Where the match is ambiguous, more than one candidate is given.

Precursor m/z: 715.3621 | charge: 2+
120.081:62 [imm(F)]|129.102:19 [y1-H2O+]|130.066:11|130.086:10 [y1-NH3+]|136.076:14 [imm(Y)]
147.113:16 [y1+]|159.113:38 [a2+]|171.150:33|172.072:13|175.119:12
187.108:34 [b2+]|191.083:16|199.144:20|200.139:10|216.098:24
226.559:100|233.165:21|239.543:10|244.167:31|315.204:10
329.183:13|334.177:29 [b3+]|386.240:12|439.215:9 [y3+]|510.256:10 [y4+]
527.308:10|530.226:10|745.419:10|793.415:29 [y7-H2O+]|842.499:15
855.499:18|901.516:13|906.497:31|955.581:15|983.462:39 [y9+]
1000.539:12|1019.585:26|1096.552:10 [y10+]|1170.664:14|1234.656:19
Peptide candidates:
1. SVFLGDITSAYQ[Deamidated]K 0.98
Modified residues: deamidation on Q12 | Molecular formula: C65H100N14O22 | Intensity explained: 38% | Protein: 6-phosphogluconate dehydrogenase, decarboxylating (FOMPIDRAFT_1021897, S8G1G7) | Residues: 371-383

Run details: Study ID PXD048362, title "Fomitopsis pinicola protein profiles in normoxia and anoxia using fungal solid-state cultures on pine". The material is from Fomitopsis pinicola. The proteins underwent trypsin digestion. The spectra were recorded on Orbitrap Exploris 480.